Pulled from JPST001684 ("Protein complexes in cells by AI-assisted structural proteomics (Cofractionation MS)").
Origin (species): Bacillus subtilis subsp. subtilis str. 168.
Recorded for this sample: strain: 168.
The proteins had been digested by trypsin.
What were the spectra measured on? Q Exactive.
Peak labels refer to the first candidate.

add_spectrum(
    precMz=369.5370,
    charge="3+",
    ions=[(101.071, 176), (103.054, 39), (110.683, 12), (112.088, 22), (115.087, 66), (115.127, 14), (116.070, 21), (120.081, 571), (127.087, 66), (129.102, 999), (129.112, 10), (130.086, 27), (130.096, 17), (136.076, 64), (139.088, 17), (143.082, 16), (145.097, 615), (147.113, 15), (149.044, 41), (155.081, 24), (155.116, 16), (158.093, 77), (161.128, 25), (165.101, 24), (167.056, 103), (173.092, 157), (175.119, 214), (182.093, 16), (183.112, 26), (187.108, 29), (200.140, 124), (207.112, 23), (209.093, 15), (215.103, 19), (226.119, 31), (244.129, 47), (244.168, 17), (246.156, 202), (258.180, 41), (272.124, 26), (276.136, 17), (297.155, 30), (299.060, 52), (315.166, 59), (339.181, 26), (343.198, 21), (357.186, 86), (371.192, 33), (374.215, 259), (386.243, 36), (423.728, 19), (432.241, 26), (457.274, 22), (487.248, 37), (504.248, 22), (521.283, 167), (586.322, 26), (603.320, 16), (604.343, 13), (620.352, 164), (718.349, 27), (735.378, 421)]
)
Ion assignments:
  175.12 y1 +R
  246.16 y2 +A
  374.22 y3 +Q
  521.28 y4 +F
  620.35 y5 +V
  735.38 y6 +D
  432.24 y7^2 +K
  173.09 b2 +TA
  244.13 b3 +A
  487.25 b5 +KD
  586.32 b6 +V
  158.09 y1-NH3
  357.19 y3-NH3
  603.32 y5-NH3
  718.35 y6-NH3
  423.73 y7-NH3^2
  155.08 b2-H2O
  226.12 b3-H2O
  145.10 a2
  115.09 internal-AA-CO
  143.08 internal-AA
  187.11 internal-DV-CO
  200.14 internal-AK
  215.10 internal-DV
  276.14 internal-FQ
  315.17 internal-AKD
  343.20 internal-KDV
  101.07 Imm-Q
  112.09 Imm-R-NH3
  120.08 Imm-F
Call: TAAKDVFQAR (secure, 99%)
Calculated monoisotopic mass: 1105.5880 Da
Precursor error: +1.0 ppm
Explained intensity: 66%
Cleavages seen: 8 of 9
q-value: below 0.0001
From protein: Aconitate hydratase A (citB, P09339)